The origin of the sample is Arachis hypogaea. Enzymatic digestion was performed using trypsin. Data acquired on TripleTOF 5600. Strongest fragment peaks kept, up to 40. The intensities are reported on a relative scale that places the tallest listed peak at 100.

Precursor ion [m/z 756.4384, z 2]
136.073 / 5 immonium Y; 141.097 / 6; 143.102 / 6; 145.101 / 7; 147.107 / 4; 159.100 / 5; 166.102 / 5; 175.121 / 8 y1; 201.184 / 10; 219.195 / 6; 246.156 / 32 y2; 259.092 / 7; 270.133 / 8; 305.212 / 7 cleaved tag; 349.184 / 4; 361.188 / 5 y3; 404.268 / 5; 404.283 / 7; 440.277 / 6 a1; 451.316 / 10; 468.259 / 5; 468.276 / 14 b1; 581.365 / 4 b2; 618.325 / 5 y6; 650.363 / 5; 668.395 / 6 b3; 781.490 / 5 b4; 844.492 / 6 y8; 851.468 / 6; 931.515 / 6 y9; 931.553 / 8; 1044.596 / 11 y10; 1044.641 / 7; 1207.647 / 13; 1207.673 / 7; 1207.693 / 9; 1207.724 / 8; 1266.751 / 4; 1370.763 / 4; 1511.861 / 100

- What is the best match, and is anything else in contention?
  [iTRAQ8plex]-YLSLIGSLDAR (very strong)